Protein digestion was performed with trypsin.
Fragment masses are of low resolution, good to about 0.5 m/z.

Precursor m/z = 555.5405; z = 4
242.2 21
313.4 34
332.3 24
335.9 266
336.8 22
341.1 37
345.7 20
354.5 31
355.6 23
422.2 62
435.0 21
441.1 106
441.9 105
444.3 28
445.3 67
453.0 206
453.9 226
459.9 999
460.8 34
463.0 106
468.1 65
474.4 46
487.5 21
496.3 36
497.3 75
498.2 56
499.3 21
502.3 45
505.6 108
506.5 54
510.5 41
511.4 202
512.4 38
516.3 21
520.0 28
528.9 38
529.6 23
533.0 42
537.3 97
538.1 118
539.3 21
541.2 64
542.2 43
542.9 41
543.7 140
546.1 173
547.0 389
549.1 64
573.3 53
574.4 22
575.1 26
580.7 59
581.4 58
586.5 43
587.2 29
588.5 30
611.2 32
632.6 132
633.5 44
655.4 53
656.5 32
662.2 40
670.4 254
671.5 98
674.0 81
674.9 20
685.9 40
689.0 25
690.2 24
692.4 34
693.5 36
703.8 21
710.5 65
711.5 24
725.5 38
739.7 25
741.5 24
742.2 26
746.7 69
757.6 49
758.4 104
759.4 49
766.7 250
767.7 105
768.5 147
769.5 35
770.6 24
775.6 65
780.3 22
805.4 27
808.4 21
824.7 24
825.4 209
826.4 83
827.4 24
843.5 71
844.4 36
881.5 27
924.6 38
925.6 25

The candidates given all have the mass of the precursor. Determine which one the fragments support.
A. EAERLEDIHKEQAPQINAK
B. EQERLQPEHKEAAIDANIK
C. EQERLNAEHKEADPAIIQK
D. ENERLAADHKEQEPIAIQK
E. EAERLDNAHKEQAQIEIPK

Pick A, EAERLEDIHKEQAPQINAK. The b and y ion matches total 21 for A, 9 for B, 10 for C, 9 for D and 9 for E.

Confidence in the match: 99%
Assignments:
* 445.3 = y4
* 573.3 = y5
* 670.4 = y6
* 335.9 = y6^2
* 741.5 = y7
* 632.6 = y11^2
* 459.9 = y12^3
* 674.0 = y17^3
* 843.5 = b7
* 547.0 = b9^2
* 825.4 = b7-H2O
* 574.4 = y5 M+1
* 671.5 = y6 M+1
* 844.4 = b7 M+1